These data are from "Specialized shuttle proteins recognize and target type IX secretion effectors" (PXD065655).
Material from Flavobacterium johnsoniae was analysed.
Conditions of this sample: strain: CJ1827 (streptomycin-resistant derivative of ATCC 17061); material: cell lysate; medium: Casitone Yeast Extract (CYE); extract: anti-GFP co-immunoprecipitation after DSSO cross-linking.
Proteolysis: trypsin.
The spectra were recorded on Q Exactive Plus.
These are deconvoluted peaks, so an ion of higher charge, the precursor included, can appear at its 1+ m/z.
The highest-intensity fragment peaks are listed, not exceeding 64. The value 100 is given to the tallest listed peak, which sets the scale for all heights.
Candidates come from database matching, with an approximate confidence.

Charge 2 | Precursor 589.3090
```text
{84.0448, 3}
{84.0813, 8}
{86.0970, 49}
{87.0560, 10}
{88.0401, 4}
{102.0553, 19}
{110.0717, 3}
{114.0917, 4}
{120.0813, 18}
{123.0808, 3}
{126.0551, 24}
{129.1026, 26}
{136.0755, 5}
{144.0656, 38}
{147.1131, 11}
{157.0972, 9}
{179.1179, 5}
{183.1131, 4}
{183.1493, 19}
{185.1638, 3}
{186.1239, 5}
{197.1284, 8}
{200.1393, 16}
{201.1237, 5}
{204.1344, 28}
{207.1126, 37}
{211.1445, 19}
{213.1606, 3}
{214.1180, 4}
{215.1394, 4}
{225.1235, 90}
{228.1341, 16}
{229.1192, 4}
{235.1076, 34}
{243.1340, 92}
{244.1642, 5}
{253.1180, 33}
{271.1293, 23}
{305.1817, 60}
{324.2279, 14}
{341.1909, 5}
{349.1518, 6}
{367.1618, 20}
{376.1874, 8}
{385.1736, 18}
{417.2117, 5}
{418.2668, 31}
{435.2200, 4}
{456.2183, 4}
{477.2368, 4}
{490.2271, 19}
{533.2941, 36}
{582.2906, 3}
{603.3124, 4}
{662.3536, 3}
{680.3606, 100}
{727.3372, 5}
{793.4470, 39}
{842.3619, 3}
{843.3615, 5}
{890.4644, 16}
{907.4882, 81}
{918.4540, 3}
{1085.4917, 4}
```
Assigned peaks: 147.1131 = y1 +K, 204.1344 = y2 +G, 305.1817 = y3 +T, 418.2668 = y4 +I, 533.2941 = y5 +D, 680.3606 = y6 +F, 793.4470 = y7 +I, 907.4882 = y8 +N, 271.1293 = b2 +[Acetyl]-EV, 385.1736 = b3 +N, 129.1026 = y1-H2O, 186.1239 = y2-H2O, 662.3536 = y6-H2O, 890.4644 = y8-NH3, 253.1180 = b2-H2O, 367.1618 = b3-H2O, 144.0656 = a1, 243.1340 = a2, 197.1284 = internal IT-H2O, 200.1393 = internal NI-CO, 201.1237 = internal DI-CO, 214.1180 = internal VN, 215.1394 = internal IT, 228.1341 = internal NI, 229.1192 = internal DI, 376.1874 = internal IFD, 477.2368 = internal FDIT, 490.2271 = internal NIFD, 84.0448 = imm(E-H2O), 84.0813 = imm(K-NH3), 86.0970 = imm(L/I), 87.0560 = imm(N), 88.0401 = imm(D), 102.0553 = imm(E), 120.0813 = imm(F)
Suggested sequence: [Acetyl]-EVNIFDITGK [80%]
Neutral mass: 1176.603 Da